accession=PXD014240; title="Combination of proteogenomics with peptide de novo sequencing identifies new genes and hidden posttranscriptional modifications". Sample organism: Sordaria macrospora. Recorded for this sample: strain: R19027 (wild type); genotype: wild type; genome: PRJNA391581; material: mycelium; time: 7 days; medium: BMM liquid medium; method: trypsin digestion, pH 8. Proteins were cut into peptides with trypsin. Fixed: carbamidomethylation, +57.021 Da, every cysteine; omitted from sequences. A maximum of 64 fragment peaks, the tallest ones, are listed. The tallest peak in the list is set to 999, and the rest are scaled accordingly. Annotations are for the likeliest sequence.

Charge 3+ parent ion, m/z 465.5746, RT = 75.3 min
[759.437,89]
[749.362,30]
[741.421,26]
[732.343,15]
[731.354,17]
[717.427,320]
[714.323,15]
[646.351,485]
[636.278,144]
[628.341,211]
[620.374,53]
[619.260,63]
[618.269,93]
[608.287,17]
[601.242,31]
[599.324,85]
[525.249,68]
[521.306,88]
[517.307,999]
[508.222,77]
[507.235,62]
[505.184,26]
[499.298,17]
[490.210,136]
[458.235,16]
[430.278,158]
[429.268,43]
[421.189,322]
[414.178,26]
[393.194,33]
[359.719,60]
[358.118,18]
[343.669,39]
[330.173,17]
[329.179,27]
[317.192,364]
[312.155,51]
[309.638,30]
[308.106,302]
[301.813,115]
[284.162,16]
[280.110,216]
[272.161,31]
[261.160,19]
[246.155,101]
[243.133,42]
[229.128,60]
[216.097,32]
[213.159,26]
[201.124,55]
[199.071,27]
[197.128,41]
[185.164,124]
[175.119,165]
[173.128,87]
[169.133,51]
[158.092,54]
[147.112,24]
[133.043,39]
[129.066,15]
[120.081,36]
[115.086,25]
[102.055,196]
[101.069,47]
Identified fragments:
175.119  y(1)
246.155  y(2)
317.192  y(3)
430.278  y(4)
517.307  y(5)
646.351  y(6)
759.437  y(7)
308.106  b(2)
421.189  b(3)
508.222  b(4)
636.278  b(5)
749.362  b(6)
158.092  y(1)-NH3
229.128  y(2)-NH3
499.298  y(5)-H2O
628.341  y(6)-H2O
741.421  y(7)-H2O
490.210  b(4)-H2O
618.269  b(5)-H2O
619.260  b(5)-NH3
731.354  b(6)-H2O
732.343  b(6)-NH3
133.043  a(1)
280.110  a(2)
393.194  a(3)
608.287  a(5)
173.128  internal LS-CO
201.124  internal LS
216.097  internal SQ
243.133  internal LE
261.160  internal FL
272.161  internal SLA
329.179  internal LSQ
102.055  immonium E
120.081  immonium F
Best hit: CFLSQLESLAAR (confidence 99%)
Monoisotopic mass: 1393.7024 Da; Precursor error: -0.3 ppm; Cleavages seen: 10 of 11; Organism: Sordaria macrospora